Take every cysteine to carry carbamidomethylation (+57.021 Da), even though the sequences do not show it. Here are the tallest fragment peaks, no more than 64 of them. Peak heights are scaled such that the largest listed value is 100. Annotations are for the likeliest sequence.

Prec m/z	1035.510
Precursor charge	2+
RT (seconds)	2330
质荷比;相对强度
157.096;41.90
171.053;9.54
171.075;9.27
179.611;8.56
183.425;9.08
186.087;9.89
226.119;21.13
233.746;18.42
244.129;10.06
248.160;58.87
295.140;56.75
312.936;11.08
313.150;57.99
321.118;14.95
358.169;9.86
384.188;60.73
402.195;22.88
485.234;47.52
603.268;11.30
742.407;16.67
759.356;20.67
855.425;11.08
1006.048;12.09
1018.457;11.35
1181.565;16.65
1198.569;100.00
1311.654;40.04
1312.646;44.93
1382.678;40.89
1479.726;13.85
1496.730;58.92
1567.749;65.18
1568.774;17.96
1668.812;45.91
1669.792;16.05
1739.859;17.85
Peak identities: y2 at 248.160; y10 at 1198.569; y11 at 1311.654; y12 at 1382.678; y13 at 1496.730; y14 at 1567.749; y15 at 1668.812; y16 at 1739.859; b1 at 157.096; b2 at 244.129; b4 at 402.195; b8 at 759.356; y10-NH3 at 1181.565; y13-NH3 at 1479.726; b2-H2O at 226.119; b3-H2O at 313.150; b4-H2O at 384.188; b5-H2O at 485.234; b9-NH3 at 855.425; internal-AN at 186.087; internal-ATAN at 358.169
Plausible peptides:
  [+43.0058]-LSSATANALYSSNLRDDTK, 99%
Modified residues: carbamylation on the N-terminus
Chemical formula: C85H140N26O34
Monoisotopic mass: 2069.0025 Da
Share of listed intensity explained: 74%
Cleavages seen: 10 of 18
Order taken from the database: Y10-D17, T18-K19

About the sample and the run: The biological source of the sample is Homo sapiens. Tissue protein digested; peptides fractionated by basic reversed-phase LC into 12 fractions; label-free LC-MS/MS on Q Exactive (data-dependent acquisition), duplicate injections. The sample: material: lung tissue; clinical group: lung squamous cell carcinoma tumor; method: label-free LC-MS/MS, Q Exactive, basic reversed-phase fractionation; fraction: bRPLC fraction 08. The proteins had been digested by trypsin. Fragmentation by HCD.